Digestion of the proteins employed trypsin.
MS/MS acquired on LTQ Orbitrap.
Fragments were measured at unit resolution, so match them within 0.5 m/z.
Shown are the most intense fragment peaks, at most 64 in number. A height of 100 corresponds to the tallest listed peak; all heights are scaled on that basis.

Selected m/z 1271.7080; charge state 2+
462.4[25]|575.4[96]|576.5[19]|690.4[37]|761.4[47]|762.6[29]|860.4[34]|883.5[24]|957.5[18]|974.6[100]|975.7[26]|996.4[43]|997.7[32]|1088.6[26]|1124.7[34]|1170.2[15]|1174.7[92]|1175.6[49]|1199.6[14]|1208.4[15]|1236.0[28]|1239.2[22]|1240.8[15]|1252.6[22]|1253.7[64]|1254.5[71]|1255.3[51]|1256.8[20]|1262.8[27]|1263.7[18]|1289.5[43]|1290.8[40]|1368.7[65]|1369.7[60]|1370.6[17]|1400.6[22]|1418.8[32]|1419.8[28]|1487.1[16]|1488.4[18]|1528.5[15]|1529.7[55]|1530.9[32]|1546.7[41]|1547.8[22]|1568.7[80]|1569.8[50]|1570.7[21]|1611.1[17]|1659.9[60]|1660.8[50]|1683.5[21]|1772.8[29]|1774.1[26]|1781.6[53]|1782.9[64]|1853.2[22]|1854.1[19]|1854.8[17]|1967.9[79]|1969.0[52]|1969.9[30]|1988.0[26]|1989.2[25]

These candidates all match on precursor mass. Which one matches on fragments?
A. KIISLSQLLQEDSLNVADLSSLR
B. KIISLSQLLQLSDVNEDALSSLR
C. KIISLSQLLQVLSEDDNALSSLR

Candidate A. How many b and y ions match? 22 for A, 13 for B and 12 for C.

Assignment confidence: 0.99
Fragment annotation: y4 = 462.4, y5 = 575.4, y6 = 690.4, y7 = 761.4, y8 = 860.4, y9 = 974.6, y11 = 1174.7, y12 = 1289.5, y13 = 1418.8, y14 = 1546.7, y15 = 1659.9, y16 = 1772.8, y18 = 1988.0, b8 = 883.5, b9 = 996.4, b10 = 1124.7, b11 = 1253.7, b12 = 1368.7, b14 = 1568.7, b18 = 1967.9, y9-NH3 = 957.5, y13-H2O = 1400.6, p-H2O++ = 1262.8, y5 iso1 = 576.5, y9 iso1 = 975.7, y11 iso1 = 1175.6, b12 iso1 = 1369.7, y13 iso1 = 1419.8, y14 iso1 = 1547.8, b14 iso1 = 1569.8, y15 iso1 = 1660.8, b18 iso1 = 1969.0